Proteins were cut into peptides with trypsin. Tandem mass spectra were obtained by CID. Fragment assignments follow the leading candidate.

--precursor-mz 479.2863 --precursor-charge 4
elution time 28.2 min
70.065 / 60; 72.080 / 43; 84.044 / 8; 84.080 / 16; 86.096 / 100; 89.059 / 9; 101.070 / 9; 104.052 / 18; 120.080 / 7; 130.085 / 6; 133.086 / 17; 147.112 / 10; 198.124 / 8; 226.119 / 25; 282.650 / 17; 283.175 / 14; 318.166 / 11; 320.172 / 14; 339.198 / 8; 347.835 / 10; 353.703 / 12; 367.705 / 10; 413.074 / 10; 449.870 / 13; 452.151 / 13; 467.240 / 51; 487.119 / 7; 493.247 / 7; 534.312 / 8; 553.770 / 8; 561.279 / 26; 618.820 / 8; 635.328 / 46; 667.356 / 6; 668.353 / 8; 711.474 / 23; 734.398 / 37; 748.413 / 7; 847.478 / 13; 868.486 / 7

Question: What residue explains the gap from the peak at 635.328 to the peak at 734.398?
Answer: Gap of 99.070 observed, consistent with residue mass 99.068 for valine (V).

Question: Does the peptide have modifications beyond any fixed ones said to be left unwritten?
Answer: No modification to report.

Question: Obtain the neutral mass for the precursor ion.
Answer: Neutral mass = 4 × (m/z − 1.00728) = 1913.116 Da.

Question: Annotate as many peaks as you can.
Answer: 147.112 y1 +K, 711.474 y6, 534.312 y9++ +PQM, 320.172 b2 +YR, 467.240 b3 +F, 282.650 b4++ +P, 635.328 b5 +A, 318.166 b5++, 734.398 b6 +V, 367.705 b6++, 847.478 b7 +L, 130.085 y1-NH3, 198.124 int. PQ-CO, 226.119 int. PQ, 70.065 P immonium, 72.080 V immonium, 84.044 Q-NH3 immonium, 84.080 K-NH3 immonium, 86.096 L/I immonium, 101.070 Q immonium, 104.052 M immonium, 120.080 F immonium

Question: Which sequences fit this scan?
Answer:
1. YRFPAVLPQMPLQLIK (0.90)

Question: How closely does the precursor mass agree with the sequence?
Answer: With a calculated m/z of 479.2813, the error comes to +10.4 ppm.